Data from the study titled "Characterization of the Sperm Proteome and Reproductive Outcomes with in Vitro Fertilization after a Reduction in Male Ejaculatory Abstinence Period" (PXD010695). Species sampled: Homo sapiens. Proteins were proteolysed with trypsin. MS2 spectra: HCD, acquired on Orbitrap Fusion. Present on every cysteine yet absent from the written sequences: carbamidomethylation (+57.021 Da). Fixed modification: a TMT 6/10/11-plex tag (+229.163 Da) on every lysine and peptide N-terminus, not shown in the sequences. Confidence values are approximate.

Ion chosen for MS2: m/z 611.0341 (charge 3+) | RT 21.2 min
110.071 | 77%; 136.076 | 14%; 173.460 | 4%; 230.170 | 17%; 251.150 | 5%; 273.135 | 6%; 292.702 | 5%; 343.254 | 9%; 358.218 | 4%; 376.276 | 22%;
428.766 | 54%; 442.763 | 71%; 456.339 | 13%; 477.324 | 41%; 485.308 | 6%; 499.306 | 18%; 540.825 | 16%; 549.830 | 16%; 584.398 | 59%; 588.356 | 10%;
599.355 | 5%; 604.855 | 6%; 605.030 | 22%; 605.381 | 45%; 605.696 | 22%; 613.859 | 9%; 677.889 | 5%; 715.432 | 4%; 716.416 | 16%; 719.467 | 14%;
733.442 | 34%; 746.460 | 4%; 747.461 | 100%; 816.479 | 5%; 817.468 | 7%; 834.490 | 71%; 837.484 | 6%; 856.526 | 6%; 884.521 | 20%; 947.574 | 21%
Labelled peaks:
376.276 → y1+
477.324 → y2+
605.381 → y3+
733.442 → y4+
834.490 → y5+
947.574 → y6+
343.254 → b1+
456.339 → b2+
584.398 → b3+
747.461 → b4+
884.521 → b5+
442.763 → b5++
499.306 → b6++
549.830 → b7++
613.859 → b8++
677.889 → b9++
588.356 → y3-NH3+
715.432 → y4-H2O+
716.416 → y4-NH3+
358.218 → y4-H2O++
816.479 → y5-H2O+
817.468 → y5-NH3+
540.825 → b7-H2O++
604.855 → b8-H2O++
719.467 → a4+
856.526 → a5+
605.030 → parent-H2O+++
251.150 → int HL
110.071 → Imm-H
136.076 → Imm-Y
230.170 → cleaved tag
Best candidate: LIQYHLTQQTK [high]
Calculated mass: 1830.0769 Da
Precursor mass error: +1.9 ppm
Share of listed intensity explained: 87%
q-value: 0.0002
Source protein: A-kinase anchor protein 4 (AKAP4, Q5JQC9)
Protein positions: 551-561
Species: Homo sapiens
Precursor neutral mass: 1830.080 Da